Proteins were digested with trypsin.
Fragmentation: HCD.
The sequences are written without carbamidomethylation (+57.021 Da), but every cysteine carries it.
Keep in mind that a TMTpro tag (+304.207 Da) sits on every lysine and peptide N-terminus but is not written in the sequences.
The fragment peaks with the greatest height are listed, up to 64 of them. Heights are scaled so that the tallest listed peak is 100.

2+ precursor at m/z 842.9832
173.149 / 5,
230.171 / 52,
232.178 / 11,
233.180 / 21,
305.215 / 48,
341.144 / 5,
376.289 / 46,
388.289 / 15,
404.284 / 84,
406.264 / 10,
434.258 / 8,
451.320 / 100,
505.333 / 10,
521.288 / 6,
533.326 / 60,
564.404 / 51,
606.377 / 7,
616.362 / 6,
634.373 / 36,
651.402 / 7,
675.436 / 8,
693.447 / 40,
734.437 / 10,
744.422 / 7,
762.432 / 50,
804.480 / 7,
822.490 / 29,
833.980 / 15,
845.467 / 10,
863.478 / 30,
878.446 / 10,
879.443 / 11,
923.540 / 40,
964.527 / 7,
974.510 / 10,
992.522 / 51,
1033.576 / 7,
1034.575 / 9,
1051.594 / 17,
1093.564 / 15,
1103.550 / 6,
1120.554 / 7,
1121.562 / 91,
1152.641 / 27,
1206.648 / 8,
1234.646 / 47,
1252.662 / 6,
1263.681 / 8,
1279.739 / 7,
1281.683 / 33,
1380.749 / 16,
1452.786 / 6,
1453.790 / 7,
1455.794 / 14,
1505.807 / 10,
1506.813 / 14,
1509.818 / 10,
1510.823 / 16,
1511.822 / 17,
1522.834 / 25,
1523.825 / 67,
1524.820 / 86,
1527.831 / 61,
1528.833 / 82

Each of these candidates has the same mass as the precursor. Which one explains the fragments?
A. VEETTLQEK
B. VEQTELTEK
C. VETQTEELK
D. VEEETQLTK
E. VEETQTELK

Answer: C
The counts of b and y ions that match are 6 for A, 8 for B, 16 for C, 6 for D and 10 for E.

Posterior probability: 99%
Annotated peaks: [(451.320, "y1"), (564.404, "y2"), (693.447, "y3"), (822.490, "y4"), (923.540, "y5"), (1051.594, "y6"), (1152.641, "y7"), (1281.683, "y8"), (404.284, "b1"), (533.326, "b2"), (634.373, "b3"), (762.432, "b4"), (863.478, "b5"), (992.522, "b6"), (1121.562, "b7"), (1234.646, "b8"), (675.436, "y3-H2O"), (804.480, "y4-H2O"), (1033.576, "y6-H2O"), (1034.575, "y6-NH3"), (1263.681, "y8-H2O"), (616.362, "b3-H2O"), (744.422, "b4-H2O"), (845.467, "b5-H2O"), (974.510, "b6-H2O"), (1103.550, "b7-H2O"), (376.289, "a1"), (505.333, "a2"), (606.377, "a3"), (734.437, "a4"), (964.527, "a6"), (1093.564, "a7"), (1206.648, "a8"), (833.980, "parent-H2O++"), (305.215, "whole tag")]